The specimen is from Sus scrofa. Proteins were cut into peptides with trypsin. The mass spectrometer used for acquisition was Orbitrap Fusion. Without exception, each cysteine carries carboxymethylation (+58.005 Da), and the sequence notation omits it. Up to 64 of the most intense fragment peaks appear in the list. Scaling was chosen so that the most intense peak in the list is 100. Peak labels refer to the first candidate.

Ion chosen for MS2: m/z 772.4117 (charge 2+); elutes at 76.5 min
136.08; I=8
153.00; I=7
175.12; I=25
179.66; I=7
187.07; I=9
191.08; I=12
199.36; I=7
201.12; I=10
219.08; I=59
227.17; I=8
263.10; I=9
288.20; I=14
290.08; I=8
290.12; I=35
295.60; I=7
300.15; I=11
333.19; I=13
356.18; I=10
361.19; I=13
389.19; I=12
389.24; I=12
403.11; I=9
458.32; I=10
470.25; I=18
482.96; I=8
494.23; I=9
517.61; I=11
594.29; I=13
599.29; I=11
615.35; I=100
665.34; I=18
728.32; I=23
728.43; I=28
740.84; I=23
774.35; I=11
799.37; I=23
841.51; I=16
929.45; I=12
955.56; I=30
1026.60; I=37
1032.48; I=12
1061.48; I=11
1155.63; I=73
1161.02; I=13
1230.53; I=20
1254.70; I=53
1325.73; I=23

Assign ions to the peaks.
175.12 y1 +R, 288.20 y2 +L, 615.35 y5 +PET, 728.43 y6 +L, 841.51 y7 +L, 955.56 y8 +N, 1026.60 y9 +A, 1155.63 y10 +E, 1254.70 y11 +V, 1325.73 y12 +A, 219.08 b2 +M(ox)A, 290.12 b3 +A, 389.19 b4 +V, 799.37 b8-NH3, 191.08 a2

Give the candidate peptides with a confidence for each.
  M(ox)AAVEANLLPETLR: high, 99%

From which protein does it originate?
Serpin domain-containing protein (LOC396684, F1SCC7), residues 315 to 328.

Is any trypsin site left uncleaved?
Count: 0.

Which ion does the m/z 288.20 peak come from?
At m/z 288.20 the ion is y2, which denotes the last 2 residues (LR), charge 1+.

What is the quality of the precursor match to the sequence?
+0.8 ppm, based on a calculated m/z of 772.4111.